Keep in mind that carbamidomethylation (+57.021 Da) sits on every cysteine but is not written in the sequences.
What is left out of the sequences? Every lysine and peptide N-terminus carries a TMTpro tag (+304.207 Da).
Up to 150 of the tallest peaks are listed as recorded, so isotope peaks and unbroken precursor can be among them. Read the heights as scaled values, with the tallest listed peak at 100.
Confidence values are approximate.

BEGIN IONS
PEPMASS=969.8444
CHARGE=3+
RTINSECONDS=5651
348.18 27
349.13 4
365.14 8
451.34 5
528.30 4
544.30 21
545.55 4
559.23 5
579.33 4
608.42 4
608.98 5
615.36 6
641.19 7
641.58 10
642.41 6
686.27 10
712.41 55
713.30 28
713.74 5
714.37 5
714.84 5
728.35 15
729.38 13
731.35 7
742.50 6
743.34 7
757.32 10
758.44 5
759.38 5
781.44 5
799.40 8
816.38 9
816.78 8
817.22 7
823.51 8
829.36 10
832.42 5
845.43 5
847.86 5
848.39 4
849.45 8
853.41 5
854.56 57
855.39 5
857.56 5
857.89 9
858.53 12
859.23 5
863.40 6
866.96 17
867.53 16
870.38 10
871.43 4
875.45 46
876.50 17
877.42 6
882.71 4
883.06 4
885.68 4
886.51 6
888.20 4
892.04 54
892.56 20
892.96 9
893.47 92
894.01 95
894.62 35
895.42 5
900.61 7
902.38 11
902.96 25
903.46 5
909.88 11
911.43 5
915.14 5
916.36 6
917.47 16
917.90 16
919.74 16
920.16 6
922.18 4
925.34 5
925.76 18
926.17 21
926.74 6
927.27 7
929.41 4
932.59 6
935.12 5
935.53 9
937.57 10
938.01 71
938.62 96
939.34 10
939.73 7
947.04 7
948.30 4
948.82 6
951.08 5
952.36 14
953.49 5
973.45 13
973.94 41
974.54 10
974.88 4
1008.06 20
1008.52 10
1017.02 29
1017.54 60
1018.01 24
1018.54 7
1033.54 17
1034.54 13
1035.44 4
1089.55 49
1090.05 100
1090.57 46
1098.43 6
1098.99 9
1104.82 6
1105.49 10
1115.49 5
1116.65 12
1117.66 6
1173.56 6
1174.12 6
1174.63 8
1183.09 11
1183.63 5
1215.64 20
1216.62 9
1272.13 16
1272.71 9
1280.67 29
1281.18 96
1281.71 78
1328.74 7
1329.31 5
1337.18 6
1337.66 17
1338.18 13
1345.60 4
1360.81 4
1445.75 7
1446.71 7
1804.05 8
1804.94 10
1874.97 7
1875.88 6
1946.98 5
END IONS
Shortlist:
  VVDITGQVVTEDATAAASYPAPVITD - good, 90%
Chemical formula: C122[13C]7H208N28[15N]2O45; Mass error: +1.0 ppm; Explained intensity: 33%; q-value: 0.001; Source protein: Uncharacterized protein (KY5_6405c, A0A291QIZ3); Residues: 143-168; Species: Streptomyces formicae; Measured neutral mass: 2906.511 Da; Stretches of unproven order: V1-T5, G6-V8, T10-E11, D12-A13, P22-V23, T25-D26
Marked peaks: y3 348.18 | y5 544.30 | y6 615.36 | y7 712.41 | y8 875.45 | y10 1033.54 | b5 832.42 | b8 1116.65 | b9 1215.64 | b11 1445.75 | b13^2+ 816.38 | b14^2+ 866.96 | b15 1804.05 | b15^2+ 902.96 | b16 1874.97 | b16^2+ 938.01 | b17^2+ 973.94 | b18^2+ 1017.02 | b19^2+ 1098.99 | b21^2+ 1183.09 | b23^2+ 1280.67 | b24^2+ 1337.66 | b14-18^2+ 857.89 | b15-18^2+ 893.47 | b18-18^2+ 1008.06 | b19-18^2+ 1089.55 | y7 iso1 713.30 | y8 iso1 876.50 | y10 iso1 1034.54 | b8 iso1 1117.66 | b9 iso1 1216.62 | b11 iso1 1446.71 | b15 iso1 1804.94 | b16 iso1 1875.88

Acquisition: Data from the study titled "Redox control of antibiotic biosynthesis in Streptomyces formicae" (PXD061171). Sample: Streptomyces formicae. The sample: material: whole-cell biomass; medium: SFM agar; time: 5 days growth. Enzyme: trypsin. MS2 spectra: CID, acquired on Orbitrap Eclipse. Fragment masses are of low resolution, good to about 0.5 m/z.